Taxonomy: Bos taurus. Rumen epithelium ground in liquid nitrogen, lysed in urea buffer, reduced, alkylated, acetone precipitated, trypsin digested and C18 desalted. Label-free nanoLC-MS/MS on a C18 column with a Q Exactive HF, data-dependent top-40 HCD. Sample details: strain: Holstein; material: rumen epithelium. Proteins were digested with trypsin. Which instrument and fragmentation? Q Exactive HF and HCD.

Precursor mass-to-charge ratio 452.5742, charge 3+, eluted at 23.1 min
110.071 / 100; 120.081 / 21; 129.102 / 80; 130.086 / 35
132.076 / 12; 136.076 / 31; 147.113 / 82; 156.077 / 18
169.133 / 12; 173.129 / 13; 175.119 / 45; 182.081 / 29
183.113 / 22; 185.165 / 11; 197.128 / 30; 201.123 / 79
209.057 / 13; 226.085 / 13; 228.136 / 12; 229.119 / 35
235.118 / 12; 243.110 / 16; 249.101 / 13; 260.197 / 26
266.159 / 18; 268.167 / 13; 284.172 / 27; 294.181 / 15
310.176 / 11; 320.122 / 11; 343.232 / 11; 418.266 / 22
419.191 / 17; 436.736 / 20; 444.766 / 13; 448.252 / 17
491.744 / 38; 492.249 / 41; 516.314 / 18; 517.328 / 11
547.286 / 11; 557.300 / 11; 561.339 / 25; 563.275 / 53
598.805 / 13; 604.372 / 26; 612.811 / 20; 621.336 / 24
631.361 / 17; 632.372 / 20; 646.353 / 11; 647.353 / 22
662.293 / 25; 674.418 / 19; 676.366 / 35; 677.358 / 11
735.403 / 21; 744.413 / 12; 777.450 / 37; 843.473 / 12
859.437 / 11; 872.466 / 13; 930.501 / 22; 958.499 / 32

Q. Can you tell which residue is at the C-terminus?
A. Lysine (K)

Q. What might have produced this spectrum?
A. NQLQHMSVASIK [99%]

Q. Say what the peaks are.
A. Imm-H at 110.071 | y1 at 147.113 | y1-18 at 129.102 | y4-17^2 at 201.123 | y9-17^2 at 492.249 | y1-17 at 130.086 | y6 at 604.372 | y2 at 260.197 | y11^2 at 621.336 | y4 at 418.266 | y7 at 735.403 | y8^2 at 436.736 | b2 at 243.110 | y8 at 872.466 | b2-17 at 226.085 | y5 at 517.328 | y10^2 at 557.300

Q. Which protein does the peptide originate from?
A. Replication protein A 32 kDa subunit (RPA2, F6RU89), residues 325 to 336; the same sequence is also encoded elsewhere (other genes: 1).

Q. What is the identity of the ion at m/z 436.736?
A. The peak at m/z 436.736 comes from y8^2, that is, the last 8 residues (HMSVASIK), charge 2+.

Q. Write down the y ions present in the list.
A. y1, y2, y4, y5, y6, y7, y8, y10 and y11.